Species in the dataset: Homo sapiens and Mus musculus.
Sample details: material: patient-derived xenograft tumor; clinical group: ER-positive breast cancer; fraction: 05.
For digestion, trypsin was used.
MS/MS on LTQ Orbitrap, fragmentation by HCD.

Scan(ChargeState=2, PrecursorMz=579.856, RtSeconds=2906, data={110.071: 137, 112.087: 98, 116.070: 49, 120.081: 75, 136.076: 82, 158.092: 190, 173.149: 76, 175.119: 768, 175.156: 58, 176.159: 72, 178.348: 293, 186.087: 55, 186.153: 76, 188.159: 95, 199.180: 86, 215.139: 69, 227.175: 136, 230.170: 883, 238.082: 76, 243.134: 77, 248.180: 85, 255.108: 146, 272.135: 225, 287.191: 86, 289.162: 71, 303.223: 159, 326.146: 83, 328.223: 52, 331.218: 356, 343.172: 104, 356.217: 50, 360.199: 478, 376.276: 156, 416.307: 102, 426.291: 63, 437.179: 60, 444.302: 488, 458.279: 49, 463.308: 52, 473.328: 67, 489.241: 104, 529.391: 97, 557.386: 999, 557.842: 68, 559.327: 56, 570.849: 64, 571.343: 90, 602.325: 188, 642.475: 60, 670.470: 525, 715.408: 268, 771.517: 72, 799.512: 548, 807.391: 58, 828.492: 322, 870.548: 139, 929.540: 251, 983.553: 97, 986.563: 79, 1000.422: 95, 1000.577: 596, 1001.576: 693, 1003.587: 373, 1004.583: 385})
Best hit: [TMT6plex]-TILIEANR, firm, 99%
Modified residues: a TMT 6/10/11-plex tag on the N-terminus
Monoisotopic mass: 1157.6971 Da
Matched intensity: 63%
Cleavages seen: 7 of 7
Protein match: Formin-like protein 1 (Fmnl1, Q9JL26)
Protein's organism: Mus musculus
Observed mass: 1157.697 Da
Residues the ladder does not order: none
Labelled peaks: [(112.087, "imm. R-NH3"), (158.092, "y1-NH3"), (175.119, "y1"), (186.087, "int(AN)"), (199.180, "int(IL-CO)"), (215.139, "int(IE-CO)"), (227.175, "int(IL)"), (230.170, "intact tag"), (243.134, "int(IE)"), (272.135, "y2-NH3"), (289.162, "y2"), (303.223, "a1"), (331.218, "b1"), (343.172, "y3-NH3"), (356.217, "int(LIE)"), (360.199, "y3"), (416.307, "a2"), (426.291, "b2-H2O"), (444.302, "b2"), (489.241, "y4"), (529.391, "a3"), (557.386, "b3"), (570.849, "prec-H2O 2+"), (571.343, "prec-NH3 2+"), (602.325, "y5"), (642.475, "a4"), (670.470, "b4"), (715.408, "y6"), (771.517, "a5"), (799.512, "b5"), (828.492, "y7"), (870.548, "b6")]